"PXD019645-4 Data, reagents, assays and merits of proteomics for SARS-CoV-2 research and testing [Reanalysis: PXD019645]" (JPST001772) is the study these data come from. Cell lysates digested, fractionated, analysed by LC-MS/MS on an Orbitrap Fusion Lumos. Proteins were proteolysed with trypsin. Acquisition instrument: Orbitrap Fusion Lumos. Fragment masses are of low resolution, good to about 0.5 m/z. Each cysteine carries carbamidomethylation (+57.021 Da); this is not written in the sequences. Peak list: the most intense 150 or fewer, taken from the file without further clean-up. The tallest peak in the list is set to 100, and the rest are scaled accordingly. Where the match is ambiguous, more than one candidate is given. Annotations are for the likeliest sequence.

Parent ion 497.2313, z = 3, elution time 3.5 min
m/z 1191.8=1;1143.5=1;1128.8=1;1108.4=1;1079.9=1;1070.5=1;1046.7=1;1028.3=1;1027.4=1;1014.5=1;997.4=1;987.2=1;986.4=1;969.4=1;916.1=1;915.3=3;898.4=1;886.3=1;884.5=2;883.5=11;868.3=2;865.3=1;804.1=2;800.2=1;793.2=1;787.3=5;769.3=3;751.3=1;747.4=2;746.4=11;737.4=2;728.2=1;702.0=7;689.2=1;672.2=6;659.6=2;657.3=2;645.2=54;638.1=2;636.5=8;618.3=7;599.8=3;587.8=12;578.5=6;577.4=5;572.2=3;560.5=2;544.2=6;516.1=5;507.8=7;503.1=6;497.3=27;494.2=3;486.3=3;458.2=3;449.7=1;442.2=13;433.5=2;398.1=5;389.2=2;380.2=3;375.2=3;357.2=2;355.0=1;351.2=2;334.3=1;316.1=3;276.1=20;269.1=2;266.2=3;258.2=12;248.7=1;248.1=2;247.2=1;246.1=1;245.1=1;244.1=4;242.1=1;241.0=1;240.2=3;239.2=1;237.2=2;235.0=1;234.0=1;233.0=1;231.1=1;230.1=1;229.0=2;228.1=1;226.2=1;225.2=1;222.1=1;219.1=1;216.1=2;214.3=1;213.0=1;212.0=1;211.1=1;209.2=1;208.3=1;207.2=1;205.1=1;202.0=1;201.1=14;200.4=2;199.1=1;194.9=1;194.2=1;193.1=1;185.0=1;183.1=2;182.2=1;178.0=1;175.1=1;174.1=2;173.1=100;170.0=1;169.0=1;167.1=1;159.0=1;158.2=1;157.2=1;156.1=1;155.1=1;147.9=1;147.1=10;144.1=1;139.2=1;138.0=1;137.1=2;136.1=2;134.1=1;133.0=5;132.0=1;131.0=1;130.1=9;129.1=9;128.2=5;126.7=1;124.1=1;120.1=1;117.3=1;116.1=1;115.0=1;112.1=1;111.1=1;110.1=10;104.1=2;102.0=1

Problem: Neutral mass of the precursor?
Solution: Neutral mass: 1488.672 Da; formula: (m/z − 1.00728) × 3.

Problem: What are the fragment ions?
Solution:
a2	173.1
y10 2+	645.2
y2	276.1
b2	201.1
y7 2+	442.2
y2-H2O	258.2
y9 2+	587.8
y7	883.5
y6	746.4
y1	147.1
imm H	110.1
y1-H2O	129.1
y10-H2O 2+	636.5
y11 2+	702.0
y8 2+	507.8
y5	618.3
b11 2+	672.2
b4-H2O	458.2
b3	316.1
y3	375.2
b8 2+	494.2
y4-NH3	486.3
y7 M+1	884.5
y3-H2O	357.2
y6 M+1	747.4

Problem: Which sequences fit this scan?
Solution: SLDCMHKDQVEK (0.99)

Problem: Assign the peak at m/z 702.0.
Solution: mz=702.0; ion=y11 2+; description=the last 11 residues (LDCMHKDQVEK), charge 2+

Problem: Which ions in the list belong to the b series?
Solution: b2, b3, b8 and b11.

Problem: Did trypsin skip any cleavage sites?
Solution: Uncut after K7; total 1.